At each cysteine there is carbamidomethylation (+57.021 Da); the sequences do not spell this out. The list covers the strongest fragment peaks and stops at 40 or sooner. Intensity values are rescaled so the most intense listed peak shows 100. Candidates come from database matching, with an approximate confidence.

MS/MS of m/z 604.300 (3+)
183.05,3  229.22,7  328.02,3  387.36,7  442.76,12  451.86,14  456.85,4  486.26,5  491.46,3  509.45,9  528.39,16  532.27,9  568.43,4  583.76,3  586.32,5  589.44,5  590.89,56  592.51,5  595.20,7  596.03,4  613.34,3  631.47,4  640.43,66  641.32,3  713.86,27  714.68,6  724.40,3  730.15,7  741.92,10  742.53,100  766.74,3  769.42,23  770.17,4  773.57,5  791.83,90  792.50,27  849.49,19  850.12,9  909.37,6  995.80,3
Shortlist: {"IDVGFVYDEPGHAVMR[+6.0201]": 0.99}
Elemental formula: C75[13C]6H121N21O24S
Monoisotopic mass: 1809.8815 Da
Matched intensity: 76%
Backbone bonds with an ion: 10 of 15
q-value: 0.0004
Source protein: Myoferlin (Myof, Q69ZN7)
Taxon: Mus musculus
Order not shown by the fragments: G11-R16
Identified fragments: y13++ = 742.53, y14++ = 791.83, y11++ = 640.43, y10++ = 590.89, y12++ = 713.86, y15++ = 849.49, y14+++ = 528.39, y8++ = 451.86, y8-H2O++ = 442.76, y9++ = 509.45, b5+ = 532.27, y7++ = 387.36, b2+ = 229.22, b8+ = 909.37, y7+ = 773.57, b6+ = 631.47, b10++ = 568.43, b6-H2O+ = 613.34, b3+ = 328.02

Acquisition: This sample is of Mus musculus origin. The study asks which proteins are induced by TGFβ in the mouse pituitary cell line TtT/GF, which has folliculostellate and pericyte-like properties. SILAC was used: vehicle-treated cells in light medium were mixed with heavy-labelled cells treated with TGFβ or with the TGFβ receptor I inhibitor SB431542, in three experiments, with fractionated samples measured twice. The sample: strain: TtT/GF; material: cultured cells; silac mix: vehicle (light) and TGFβ (heavy); fraction: fraction 4. The peptides result from digestion with trypsin. The instrument was LTQ Orbitrap. Fragment tolerance: 0.5 m/z.